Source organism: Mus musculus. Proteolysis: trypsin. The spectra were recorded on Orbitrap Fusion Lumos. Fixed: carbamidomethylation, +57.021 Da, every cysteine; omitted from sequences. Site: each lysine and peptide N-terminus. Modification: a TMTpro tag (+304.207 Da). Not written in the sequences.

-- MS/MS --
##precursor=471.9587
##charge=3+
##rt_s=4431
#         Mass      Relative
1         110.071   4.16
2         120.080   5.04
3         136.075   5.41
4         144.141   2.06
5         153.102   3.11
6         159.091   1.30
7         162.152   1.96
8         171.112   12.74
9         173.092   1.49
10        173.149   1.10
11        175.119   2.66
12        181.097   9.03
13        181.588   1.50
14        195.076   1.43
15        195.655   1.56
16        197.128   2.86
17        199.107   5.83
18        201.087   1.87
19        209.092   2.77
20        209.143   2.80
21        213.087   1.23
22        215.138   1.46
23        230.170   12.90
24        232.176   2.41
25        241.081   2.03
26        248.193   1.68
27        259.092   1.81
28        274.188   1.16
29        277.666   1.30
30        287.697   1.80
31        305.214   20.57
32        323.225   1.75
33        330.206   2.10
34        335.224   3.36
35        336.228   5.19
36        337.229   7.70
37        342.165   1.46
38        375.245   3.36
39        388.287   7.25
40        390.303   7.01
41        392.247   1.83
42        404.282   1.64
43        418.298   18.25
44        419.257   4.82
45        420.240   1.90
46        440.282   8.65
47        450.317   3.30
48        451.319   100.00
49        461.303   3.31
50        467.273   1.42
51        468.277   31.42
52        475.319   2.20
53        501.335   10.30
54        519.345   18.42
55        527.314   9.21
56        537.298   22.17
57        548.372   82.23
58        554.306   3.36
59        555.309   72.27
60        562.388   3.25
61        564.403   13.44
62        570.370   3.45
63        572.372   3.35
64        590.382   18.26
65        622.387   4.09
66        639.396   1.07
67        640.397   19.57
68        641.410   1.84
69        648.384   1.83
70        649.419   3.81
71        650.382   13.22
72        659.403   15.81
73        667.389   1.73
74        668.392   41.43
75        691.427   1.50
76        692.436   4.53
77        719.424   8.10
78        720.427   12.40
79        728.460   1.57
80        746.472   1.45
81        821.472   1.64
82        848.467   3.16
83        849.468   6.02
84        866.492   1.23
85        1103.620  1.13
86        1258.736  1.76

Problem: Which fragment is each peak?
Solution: y1 (451.319), y2 (548.372), b2 (555.309), b3 (668.392), b1 (468.277), b2-18 (537.298), cleaved tag (305.214), a3 (640.397), b3-18 (650.382), int. PT-28 (171.112), a2 (527.314), int. PT-18 (181.097), a1 (440.282), int. PT (199.107), immonium Y (136.075), y3 (649.419), y4-18 (728.460), y4 (746.472), b5 (866.492)

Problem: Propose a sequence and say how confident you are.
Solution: {"YSLPTPK": "99%"}

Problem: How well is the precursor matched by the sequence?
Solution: Using the theoretical m/z of 471.9581, one obtains an error of +1.3 ppm.

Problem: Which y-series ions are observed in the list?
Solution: y1, y2, y3 and y4.

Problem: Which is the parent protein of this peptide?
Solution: RNA-binding protein NOB1 (Nob1, Q8BW10), residues 315 to 321.